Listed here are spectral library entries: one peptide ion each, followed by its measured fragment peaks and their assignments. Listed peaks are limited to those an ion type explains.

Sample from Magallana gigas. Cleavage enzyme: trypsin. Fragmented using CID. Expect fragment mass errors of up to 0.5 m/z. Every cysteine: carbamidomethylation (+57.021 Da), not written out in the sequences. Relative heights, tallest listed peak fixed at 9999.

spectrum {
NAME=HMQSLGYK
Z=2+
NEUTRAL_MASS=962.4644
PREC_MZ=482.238
m/z|intensité|attribution
473.46|9999|p-H2O(2+)
695.40|6332|y6
826.44|5385|y7
269.15|3537|b2
827.44|2605|y7 isotope
678.40|2250|y6-NH3
817.41|1966|b7
696.39|1894|y6 isotope
654.33|1537|b6
567.26|1158|y5
818.42|915|b7 isotope
310.24|830|y2
655.37|822|b6 isotope
679.40|801|y6-NH3 isotope
367.33|793|y3
550.23|762|y5-NH3
799.37|750|b7-H2O
789.35|696|a7
}
Match confidence: secure, 99%